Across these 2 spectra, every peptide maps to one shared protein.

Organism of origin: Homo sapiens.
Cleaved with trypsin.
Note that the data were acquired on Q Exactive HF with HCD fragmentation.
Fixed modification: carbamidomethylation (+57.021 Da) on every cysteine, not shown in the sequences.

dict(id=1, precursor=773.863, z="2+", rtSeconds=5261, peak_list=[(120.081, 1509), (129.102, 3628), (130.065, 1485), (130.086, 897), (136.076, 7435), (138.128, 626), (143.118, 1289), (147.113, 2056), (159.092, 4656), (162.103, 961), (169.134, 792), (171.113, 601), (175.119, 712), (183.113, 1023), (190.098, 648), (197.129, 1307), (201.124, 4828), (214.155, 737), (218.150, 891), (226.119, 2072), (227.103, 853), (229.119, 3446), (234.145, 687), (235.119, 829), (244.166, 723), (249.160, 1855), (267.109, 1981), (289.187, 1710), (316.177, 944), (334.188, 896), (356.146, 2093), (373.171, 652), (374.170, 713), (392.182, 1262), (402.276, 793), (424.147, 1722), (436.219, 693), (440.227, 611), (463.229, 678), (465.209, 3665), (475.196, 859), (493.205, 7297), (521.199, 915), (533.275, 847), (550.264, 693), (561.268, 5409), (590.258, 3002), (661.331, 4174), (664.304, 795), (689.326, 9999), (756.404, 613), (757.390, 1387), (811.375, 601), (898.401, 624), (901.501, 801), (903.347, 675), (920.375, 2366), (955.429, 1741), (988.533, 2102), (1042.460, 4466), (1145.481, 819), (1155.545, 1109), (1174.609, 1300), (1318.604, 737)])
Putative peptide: EVYLSGSFNNW[Oxidation]SK
Reliability: 90%
Competing matches: none found
Fragment matches:
120.081 immonium F
129.102 y1-H2O
130.086 y1-NH3
136.076 immonium Y
147.113 y1
159.092 immonium W
201.124 a2
229.119 b2
234.145 y2
374.170 b3-H2O
392.182 b3
436.219 y3
550.264 y4
664.304 y5
811.375 y6
898.401 y7
955.429 y8
1042.460 y9
1155.545 y10
1318.604 y11

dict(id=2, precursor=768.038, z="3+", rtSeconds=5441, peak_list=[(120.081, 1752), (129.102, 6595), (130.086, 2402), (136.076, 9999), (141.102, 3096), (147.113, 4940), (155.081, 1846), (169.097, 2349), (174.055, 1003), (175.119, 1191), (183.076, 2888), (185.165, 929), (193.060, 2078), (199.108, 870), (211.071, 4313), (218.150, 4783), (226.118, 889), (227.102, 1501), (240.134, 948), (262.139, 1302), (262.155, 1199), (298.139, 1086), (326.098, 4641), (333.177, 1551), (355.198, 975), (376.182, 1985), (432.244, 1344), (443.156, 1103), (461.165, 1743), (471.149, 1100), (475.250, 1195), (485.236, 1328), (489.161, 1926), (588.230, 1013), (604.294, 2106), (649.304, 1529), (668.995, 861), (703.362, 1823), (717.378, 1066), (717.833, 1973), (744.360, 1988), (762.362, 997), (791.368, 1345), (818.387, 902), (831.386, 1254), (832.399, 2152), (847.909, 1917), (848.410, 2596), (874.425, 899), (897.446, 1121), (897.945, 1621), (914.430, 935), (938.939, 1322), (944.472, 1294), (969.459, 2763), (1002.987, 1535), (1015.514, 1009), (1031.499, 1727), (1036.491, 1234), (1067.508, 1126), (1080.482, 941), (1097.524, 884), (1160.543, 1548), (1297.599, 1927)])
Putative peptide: APEKEEFLAW[Trp->Kynurenin]QHDLEVNDK
Reliability: 90%
Competing matches: none found
Fragment matches:
120.081 immonium F
129.102 y1-H2O
130.086 y1-NH3
141.102 a2
147.113 y1
169.097 b2
262.139 y2
298.139 b3
355.198 internal-PEK
376.182 y3
475.250 y4
485.236 y8²⁺
604.294 y5
668.995 y16³⁺
717.378 y6
744.360 y18³⁺
762.362 parent-NH3³⁺
831.386 b7
832.399 y7
874.425 y14²⁺
914.430 b15²⁺
938.939 y15²⁺
944.472 b8
969.459 y8
1002.987 y16²⁺
1015.514 b9
1067.508 y17²⁺
1097.524 y9

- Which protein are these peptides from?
  5'-AMP-activated protein kinase subunit beta-1 (PRKAB1, Q9Y478).

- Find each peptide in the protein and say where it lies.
  APEKEEFLAWQHDLEVNDK (54-72), EVYLSGSFNNWSK (90-102).

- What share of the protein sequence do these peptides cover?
  The protein has 270 residues and they cover 32 of them (12%).